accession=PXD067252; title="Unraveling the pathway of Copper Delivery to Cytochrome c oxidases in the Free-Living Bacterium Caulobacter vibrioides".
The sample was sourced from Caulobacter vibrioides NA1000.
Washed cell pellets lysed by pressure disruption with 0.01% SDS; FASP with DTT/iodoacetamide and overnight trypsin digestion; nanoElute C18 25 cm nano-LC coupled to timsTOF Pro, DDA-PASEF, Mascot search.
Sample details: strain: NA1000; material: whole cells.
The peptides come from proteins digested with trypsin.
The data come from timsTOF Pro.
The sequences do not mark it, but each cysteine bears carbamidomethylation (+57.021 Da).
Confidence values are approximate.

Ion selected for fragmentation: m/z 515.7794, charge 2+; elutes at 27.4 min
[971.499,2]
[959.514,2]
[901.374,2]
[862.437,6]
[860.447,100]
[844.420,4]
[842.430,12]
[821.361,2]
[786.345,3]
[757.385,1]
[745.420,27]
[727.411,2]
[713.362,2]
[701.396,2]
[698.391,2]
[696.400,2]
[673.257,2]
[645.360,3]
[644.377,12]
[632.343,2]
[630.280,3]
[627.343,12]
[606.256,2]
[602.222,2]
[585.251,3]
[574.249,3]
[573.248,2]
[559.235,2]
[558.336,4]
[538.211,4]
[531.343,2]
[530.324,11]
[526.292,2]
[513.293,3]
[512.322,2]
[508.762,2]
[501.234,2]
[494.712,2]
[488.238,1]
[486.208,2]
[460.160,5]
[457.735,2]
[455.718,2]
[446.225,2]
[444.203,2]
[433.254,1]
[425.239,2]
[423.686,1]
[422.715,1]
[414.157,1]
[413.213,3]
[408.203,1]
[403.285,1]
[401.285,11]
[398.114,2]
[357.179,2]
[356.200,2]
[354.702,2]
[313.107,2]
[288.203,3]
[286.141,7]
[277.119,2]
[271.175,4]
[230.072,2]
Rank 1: AVDTNELIR
Est. probability: 0.99
Mods: none
Precursor mass error: -1.2 ppm
Matched intensity: 67%
Bonds covered: 7 of 8
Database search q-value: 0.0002
Precursor neutral mass: 1029.544 Da
Order not fixed by the main ion series: I8-R9
Fragment ions: 271.175: y2-NH3, 286.141: b3, 288.203: y2, 357.179: int. NEL, 401.285: y3, 501.234: b5, 512.322: y4-H2O, 530.324: y4, 627.343: y5-NH3, 630.280: b6, 644.377: y5, 727.411: y6-H2O, 745.420: y6, 842.430: y7-H2O, 860.447: y7, 959.514: y8